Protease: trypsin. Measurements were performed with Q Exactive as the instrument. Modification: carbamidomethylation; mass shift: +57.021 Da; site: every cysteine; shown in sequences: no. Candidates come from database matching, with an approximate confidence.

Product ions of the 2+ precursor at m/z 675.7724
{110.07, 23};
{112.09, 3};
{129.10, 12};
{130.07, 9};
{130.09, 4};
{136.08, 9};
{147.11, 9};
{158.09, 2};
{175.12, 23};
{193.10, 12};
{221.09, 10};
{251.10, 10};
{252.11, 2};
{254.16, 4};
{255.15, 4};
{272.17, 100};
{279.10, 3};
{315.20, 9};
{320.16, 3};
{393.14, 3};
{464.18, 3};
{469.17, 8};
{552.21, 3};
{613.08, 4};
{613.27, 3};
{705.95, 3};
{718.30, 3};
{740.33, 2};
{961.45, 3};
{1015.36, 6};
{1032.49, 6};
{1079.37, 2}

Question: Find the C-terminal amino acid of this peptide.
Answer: That is arginine (R).

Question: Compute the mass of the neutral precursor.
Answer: From (m/z − 1.00728) × 2 we get 1349.530 Da.

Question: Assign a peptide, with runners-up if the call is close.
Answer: DYNAM(+15.99)HSEDPR [0.99]

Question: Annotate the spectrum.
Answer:
| m/z | ion |
|---|---|
| 175.12 | y1 |
| 272.17 | y2 |
| 740.33 | y6 |
| 279.10 | b2 |
| 393.14 | b3 |
| 464.18 | b4 |
| 1079.37 | b9 |
| 158.09 | y1-NH3 |
| 254.16 | y2-H2O |
| 255.15 | y2-NH3 |
| 251.10 | a2 |
| 469.17 | HSED internal |
| 110.07 | imm H |
| 112.09 | imm R-NH3 |
| 136.08 | imm Y |

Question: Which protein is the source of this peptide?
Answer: Transmembrane protein (C24_LOCUS7590, A0A5S9WY04), residues 527 to 537 (not unique: other genes encoding it, 3).